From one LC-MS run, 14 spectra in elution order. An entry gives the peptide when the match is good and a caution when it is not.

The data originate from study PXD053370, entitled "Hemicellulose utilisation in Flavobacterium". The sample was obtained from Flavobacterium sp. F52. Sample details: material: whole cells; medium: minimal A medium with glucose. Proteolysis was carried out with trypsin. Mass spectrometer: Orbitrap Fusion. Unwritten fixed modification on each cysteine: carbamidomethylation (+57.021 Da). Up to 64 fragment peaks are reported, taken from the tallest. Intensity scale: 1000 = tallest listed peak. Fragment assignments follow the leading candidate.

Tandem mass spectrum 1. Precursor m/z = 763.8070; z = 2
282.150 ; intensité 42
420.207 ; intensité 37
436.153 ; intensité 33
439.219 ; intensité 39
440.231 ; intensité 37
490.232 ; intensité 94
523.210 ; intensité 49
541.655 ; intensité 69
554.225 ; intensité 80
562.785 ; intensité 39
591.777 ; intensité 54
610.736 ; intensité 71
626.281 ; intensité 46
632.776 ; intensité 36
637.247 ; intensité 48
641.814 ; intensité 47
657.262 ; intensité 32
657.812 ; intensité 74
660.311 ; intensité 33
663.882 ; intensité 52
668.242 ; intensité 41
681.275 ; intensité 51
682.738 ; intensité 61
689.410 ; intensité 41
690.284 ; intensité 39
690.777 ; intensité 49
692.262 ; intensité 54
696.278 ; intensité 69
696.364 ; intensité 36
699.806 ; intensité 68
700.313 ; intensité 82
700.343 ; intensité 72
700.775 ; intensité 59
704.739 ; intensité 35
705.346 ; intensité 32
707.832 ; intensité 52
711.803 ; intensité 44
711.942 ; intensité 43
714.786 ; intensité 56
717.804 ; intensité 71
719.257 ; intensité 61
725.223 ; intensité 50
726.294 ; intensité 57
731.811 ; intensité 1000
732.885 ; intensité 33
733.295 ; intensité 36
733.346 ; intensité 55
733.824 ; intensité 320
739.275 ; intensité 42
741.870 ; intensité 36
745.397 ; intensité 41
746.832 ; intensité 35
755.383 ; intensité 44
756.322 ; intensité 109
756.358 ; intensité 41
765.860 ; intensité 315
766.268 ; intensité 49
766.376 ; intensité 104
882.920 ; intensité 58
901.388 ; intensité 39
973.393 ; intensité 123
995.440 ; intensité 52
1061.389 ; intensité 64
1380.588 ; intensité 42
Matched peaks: 439.219 = y3; 973.393 = y8; 632.776 = y10++; 554.225 = b4; 690.284 = b11++; 490.232 = b4-CH4SO; 681.275 = b11-H2O++; 731.811 = precursor-CH4SO++
Assignment: M(+15.99)DKYSNM(+15.99)GEYKE, 90%
Modifications: oxidation on M1 and oxidation on M7
Precursor mass error: -4.6 ppm
Matched intensity: 30%
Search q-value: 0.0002

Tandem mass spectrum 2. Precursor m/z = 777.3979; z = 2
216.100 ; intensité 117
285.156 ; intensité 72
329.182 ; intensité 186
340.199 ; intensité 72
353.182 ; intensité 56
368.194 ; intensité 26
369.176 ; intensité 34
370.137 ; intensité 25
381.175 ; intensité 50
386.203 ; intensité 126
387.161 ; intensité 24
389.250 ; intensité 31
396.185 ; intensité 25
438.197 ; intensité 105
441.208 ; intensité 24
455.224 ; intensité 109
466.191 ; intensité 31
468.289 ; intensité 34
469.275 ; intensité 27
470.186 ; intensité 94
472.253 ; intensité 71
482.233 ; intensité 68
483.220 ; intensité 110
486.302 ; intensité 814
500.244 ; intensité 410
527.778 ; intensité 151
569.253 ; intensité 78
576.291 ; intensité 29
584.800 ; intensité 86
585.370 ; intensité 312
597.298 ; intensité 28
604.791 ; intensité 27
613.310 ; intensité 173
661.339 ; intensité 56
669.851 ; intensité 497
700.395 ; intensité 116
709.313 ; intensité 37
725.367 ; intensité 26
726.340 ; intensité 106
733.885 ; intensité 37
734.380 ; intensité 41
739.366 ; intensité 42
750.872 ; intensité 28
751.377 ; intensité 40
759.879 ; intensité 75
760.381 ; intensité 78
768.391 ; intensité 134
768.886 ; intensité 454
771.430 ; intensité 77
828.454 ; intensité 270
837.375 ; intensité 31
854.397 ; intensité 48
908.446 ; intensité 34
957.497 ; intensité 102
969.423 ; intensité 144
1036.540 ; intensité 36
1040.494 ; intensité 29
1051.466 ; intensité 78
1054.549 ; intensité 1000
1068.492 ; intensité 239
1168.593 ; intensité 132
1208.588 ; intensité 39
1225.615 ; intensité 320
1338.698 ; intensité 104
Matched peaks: no ion series assigned
Assignment: unassigned

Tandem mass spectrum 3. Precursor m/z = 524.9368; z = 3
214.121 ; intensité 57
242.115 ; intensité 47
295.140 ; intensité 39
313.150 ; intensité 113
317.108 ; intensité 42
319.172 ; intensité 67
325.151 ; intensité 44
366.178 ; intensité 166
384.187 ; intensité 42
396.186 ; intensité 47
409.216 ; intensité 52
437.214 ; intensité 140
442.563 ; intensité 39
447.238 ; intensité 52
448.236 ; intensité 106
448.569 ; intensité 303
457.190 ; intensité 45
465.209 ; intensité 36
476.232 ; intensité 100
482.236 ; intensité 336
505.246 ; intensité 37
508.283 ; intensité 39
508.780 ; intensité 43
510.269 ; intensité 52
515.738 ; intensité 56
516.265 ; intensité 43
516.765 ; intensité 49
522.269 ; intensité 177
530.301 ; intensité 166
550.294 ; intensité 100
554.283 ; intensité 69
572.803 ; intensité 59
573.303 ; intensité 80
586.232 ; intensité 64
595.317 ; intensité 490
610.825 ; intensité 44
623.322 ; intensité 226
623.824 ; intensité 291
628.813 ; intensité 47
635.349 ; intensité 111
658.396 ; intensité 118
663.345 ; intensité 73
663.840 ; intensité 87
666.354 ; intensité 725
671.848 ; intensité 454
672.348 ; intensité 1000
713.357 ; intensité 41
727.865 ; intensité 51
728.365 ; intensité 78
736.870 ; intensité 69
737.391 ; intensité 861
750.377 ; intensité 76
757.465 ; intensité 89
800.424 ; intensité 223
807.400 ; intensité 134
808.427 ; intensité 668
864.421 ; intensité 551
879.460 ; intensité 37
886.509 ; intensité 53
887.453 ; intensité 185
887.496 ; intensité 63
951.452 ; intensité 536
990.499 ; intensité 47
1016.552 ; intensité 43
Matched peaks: no ion series assigned
Assignment: unassigned

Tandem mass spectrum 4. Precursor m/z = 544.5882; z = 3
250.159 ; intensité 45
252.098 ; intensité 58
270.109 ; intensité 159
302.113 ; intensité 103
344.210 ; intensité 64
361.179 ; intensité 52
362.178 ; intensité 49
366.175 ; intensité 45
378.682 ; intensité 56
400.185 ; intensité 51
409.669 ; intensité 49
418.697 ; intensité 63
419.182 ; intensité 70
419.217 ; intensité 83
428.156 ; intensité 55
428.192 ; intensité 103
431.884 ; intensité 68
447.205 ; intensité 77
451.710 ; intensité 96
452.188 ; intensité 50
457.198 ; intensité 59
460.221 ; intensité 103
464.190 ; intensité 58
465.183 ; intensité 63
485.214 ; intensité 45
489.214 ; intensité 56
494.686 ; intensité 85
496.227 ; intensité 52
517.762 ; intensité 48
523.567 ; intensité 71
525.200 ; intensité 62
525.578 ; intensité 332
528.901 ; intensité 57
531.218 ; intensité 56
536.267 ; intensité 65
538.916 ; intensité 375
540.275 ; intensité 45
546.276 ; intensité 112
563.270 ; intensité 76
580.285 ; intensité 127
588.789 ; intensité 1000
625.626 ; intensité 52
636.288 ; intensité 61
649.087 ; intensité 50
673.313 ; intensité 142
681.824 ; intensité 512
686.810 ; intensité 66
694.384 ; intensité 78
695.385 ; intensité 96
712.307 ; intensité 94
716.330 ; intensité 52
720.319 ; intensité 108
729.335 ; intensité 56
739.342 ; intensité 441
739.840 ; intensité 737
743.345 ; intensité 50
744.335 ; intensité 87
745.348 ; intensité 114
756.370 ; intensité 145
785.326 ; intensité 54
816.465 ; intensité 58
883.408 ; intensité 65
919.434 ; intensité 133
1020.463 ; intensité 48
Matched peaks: no ion series assigned
Assignment: no confident match

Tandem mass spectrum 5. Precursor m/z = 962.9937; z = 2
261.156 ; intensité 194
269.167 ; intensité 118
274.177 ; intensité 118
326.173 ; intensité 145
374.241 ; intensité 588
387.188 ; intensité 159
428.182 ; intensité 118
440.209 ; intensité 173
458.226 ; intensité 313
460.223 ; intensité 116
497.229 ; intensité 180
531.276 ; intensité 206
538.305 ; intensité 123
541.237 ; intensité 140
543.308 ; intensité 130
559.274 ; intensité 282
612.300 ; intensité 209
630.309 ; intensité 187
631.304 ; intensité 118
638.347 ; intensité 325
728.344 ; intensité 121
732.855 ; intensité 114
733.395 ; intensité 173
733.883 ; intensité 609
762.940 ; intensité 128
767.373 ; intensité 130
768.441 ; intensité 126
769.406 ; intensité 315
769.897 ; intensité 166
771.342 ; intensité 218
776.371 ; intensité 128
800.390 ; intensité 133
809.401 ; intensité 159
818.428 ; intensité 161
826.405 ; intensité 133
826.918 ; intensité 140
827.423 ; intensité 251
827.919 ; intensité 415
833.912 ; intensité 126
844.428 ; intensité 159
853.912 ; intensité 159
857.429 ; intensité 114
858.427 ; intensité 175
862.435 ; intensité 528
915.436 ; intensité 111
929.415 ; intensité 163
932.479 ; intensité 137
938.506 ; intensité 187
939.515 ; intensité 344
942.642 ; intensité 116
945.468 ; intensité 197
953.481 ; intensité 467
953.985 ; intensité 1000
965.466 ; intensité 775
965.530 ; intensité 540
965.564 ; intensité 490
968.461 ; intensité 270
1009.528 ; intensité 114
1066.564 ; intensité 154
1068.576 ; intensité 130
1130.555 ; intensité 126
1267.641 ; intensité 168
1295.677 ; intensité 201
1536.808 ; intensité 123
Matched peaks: no ion series assigned
Assignment: unknown
Seems to contain ions of: SLADATANLEGNKTYLNK, charge 2, m/z 961.99; its peaks: 261.156 = y2; 374.241 = y3; 387.188 = b4; 458.226 = b5; 559.274 = b6; 630.309 = b7; 638.347 = y5; 1536.808 = y14

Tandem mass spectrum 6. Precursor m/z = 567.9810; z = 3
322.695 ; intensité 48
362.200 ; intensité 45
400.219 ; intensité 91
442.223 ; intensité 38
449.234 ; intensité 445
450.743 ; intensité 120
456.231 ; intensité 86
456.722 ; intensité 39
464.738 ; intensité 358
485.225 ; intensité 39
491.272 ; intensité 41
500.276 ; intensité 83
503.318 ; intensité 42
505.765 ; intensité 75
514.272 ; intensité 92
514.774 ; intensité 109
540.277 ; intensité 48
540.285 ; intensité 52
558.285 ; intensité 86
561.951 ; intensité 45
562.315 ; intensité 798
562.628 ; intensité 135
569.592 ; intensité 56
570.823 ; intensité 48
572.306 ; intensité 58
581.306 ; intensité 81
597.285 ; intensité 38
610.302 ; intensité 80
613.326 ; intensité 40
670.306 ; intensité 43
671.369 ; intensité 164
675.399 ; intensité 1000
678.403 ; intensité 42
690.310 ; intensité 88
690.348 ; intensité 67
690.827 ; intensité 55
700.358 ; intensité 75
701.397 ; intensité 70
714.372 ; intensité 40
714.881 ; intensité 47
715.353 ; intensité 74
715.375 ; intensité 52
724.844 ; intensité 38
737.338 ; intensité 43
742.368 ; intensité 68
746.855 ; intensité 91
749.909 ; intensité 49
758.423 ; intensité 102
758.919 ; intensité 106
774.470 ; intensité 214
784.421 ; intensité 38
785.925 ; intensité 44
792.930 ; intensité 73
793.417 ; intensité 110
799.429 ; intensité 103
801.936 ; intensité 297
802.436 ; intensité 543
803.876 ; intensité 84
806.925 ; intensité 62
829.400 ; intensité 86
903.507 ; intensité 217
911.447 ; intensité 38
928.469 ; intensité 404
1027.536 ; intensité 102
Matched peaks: no ion series assigned
Assignment: unknown

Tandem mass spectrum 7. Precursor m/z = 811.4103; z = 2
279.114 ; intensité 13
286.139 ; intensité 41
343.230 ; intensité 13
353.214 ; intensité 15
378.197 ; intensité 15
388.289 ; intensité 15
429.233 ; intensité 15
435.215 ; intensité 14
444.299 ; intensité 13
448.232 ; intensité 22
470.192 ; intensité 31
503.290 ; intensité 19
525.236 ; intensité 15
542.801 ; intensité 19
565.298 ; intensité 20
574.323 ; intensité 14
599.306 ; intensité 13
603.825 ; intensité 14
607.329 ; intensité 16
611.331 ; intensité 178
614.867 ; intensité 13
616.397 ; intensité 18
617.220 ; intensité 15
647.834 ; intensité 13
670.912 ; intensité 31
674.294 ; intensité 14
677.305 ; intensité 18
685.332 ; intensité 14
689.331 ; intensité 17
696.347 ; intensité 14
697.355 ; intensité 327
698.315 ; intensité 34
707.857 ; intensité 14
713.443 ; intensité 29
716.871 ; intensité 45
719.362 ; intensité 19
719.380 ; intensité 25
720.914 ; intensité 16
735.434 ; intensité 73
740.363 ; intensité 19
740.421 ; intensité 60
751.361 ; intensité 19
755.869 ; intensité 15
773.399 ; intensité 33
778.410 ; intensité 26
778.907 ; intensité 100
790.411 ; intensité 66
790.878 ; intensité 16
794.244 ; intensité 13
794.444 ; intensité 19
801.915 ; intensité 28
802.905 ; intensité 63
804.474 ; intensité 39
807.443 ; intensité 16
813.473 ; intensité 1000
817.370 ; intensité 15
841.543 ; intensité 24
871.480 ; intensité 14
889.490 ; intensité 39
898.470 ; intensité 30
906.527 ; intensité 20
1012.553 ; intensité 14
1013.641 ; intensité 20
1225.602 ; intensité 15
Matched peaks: no ion series assigned
Assignment: no confident match

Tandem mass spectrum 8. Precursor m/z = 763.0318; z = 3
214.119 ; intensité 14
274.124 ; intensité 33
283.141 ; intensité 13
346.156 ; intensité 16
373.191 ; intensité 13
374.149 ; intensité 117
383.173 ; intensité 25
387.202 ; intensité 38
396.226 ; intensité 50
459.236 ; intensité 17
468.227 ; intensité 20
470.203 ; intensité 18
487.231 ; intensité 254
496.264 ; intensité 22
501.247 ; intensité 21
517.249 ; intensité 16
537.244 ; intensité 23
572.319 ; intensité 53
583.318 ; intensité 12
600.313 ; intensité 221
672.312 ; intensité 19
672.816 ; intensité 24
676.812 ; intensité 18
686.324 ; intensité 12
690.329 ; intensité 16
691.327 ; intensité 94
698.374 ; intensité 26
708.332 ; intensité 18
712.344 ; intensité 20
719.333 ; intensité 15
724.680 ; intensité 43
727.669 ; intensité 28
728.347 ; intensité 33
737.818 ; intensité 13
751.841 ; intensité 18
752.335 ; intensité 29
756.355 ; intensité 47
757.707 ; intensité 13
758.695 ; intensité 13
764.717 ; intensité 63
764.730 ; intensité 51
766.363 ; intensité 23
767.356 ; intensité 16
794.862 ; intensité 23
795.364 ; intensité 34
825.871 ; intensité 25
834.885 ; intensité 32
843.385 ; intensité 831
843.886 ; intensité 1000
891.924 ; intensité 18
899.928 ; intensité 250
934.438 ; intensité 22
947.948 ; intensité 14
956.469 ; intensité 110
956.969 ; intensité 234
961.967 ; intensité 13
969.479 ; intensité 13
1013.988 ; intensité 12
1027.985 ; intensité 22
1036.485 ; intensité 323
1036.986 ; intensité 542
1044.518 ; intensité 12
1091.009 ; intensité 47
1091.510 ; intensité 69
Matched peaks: no ion series assigned
Assignment: none found

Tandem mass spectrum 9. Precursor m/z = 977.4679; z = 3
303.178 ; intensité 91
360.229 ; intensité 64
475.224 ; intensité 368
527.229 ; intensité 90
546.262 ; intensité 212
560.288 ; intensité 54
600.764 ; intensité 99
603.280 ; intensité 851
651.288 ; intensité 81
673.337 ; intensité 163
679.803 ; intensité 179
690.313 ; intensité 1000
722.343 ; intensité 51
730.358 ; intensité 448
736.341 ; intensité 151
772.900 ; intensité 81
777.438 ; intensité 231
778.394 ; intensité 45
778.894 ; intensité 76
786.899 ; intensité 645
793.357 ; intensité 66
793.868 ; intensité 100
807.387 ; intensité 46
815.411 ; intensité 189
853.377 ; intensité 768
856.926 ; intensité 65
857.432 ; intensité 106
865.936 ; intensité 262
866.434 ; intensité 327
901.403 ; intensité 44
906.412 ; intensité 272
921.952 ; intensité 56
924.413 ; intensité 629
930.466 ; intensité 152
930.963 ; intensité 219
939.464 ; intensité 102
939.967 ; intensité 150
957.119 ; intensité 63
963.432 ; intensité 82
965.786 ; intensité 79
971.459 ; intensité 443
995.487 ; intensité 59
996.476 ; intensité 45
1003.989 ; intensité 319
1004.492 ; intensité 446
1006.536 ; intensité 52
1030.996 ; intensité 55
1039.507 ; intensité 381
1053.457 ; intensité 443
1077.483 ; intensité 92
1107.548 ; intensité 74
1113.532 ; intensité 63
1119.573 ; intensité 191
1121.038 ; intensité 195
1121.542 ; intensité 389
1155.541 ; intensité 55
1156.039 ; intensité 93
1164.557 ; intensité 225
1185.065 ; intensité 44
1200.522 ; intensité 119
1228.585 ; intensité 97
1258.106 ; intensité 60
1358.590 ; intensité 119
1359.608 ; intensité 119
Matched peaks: no ion series assigned
Assignment: no reliable match

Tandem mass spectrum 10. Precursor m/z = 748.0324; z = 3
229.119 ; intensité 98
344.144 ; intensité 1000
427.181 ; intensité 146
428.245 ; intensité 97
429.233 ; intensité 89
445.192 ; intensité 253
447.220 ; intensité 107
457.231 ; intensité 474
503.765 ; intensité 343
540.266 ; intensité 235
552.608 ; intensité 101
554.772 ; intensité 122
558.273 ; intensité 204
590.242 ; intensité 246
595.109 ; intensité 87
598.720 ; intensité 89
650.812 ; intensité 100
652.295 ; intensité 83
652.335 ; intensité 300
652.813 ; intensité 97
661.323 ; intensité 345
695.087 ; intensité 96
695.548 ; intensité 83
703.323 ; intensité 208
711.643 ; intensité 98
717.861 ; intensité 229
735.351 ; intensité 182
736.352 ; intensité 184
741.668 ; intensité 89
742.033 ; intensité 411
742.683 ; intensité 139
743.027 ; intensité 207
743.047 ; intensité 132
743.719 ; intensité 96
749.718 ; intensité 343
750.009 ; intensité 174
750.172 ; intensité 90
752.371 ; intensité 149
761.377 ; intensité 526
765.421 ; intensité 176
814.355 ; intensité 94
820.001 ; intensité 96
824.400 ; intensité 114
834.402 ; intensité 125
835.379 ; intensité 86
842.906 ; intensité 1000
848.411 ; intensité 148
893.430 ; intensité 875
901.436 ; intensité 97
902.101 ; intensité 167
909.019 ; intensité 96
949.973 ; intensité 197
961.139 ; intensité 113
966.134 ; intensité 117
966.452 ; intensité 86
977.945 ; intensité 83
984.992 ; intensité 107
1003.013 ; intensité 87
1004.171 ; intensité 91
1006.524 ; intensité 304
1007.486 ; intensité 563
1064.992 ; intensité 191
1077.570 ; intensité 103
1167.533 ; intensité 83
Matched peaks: no ion series assigned
Assignment: no peptide assigned

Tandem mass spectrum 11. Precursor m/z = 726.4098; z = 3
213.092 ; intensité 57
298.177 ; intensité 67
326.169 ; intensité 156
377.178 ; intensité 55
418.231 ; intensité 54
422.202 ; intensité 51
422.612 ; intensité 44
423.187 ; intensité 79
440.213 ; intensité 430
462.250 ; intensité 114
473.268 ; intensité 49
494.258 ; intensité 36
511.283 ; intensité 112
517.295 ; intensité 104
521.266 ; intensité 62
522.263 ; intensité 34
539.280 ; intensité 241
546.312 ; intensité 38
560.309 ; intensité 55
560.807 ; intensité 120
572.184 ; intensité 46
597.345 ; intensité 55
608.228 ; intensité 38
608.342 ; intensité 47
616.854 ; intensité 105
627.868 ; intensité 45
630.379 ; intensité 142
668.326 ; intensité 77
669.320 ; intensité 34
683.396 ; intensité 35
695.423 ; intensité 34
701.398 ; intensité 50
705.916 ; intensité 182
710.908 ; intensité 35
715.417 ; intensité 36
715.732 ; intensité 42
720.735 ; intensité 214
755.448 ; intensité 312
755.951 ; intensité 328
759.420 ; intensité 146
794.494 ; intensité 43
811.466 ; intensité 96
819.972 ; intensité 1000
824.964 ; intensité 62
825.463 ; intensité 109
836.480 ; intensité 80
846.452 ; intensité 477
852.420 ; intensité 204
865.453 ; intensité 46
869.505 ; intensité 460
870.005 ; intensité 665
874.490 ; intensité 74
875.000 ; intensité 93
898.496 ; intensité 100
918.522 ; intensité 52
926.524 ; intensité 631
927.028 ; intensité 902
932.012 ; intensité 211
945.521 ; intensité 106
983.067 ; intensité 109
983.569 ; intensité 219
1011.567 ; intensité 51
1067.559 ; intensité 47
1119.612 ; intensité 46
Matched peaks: no ion series assigned
Assignment: unknown

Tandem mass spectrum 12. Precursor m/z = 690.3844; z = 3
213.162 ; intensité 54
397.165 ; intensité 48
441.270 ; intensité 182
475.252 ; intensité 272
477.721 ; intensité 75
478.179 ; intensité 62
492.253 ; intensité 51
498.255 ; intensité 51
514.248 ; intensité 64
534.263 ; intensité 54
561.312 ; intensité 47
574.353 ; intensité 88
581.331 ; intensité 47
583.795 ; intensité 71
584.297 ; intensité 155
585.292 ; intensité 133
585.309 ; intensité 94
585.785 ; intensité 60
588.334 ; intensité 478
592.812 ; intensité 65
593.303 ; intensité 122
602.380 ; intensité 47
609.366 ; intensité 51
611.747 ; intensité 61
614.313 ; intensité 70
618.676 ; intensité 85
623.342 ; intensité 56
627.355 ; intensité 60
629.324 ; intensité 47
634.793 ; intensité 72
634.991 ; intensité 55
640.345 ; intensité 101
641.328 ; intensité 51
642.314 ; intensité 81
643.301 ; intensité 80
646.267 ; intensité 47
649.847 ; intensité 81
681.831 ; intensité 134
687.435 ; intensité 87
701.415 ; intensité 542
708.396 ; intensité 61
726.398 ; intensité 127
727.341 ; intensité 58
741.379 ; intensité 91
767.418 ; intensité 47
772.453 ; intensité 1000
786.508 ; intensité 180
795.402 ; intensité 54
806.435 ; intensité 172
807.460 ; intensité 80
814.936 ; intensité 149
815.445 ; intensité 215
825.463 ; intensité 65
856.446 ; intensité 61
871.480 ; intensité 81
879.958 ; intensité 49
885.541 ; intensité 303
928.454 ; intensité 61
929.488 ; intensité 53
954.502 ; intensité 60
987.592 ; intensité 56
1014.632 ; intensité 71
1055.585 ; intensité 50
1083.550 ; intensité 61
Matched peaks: 786.508 = y7; 814.936 = y15++; 213.162 = b2; 441.270 = b4; 806.435 = y15-NH3++; 815.445 = y15++ iso1
Assignment: VLIDEPDTESAISILRGIK, 30%; else another sequence or form, 70%

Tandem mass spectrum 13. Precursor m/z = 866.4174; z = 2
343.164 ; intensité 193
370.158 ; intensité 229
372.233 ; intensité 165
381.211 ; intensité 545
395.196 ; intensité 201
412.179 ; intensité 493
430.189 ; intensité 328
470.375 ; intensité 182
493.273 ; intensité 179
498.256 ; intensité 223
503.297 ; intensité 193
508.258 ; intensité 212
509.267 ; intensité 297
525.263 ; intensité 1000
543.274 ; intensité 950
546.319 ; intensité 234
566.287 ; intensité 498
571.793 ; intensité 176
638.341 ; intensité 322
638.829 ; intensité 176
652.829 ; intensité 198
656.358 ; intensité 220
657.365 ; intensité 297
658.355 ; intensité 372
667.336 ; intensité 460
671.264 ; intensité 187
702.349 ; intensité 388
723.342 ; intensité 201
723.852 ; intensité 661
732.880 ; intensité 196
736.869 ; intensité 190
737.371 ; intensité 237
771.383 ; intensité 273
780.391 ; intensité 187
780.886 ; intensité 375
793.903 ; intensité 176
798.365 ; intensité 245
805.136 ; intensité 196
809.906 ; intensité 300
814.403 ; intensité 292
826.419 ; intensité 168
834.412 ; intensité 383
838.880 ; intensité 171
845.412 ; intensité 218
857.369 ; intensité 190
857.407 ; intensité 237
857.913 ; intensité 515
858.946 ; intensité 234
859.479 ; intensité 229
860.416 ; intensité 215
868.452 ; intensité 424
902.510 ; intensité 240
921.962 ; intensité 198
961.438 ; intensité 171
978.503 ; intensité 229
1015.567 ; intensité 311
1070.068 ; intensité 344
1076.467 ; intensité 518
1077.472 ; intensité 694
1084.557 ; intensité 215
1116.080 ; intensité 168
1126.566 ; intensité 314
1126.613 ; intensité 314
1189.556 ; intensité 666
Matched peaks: no ion series assigned
Assignment: unknown

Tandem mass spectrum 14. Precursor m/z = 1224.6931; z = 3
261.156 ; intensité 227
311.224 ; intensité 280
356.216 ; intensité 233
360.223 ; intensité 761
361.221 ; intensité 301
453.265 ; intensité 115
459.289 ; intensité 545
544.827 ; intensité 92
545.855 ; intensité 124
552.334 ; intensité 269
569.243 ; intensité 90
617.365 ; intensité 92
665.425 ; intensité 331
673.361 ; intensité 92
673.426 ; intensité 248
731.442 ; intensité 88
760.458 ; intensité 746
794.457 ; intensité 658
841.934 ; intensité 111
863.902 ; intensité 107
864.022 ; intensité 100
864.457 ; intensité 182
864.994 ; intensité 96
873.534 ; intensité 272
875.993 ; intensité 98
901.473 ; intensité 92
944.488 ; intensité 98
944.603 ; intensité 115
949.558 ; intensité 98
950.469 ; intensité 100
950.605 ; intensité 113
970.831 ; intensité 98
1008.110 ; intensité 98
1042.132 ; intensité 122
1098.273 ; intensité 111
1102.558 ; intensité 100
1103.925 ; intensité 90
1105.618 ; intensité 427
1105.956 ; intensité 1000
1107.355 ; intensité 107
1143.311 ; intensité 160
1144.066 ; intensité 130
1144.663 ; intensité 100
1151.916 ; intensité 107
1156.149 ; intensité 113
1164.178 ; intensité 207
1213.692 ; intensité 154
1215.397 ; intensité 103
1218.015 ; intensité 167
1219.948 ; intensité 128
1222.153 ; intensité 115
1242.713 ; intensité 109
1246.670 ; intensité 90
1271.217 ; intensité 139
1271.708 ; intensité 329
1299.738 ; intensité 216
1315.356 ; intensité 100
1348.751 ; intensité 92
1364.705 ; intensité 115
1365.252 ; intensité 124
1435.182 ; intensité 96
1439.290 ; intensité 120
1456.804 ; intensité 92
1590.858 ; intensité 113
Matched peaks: no ion series assigned
Assignment: no confident match
Seems to contain ions of: ELLPVLEPVAQSGKPLLIIAEDVDGEALSTLVVNK, charge 3, m/z 1224.02; its peaks: 261.156 = y2; 356.216 = b3; 360.223 = y3; 459.289 = y4; 665.425 = b6; 673.426 = y6; 760.458 = y7; 873.534 = y8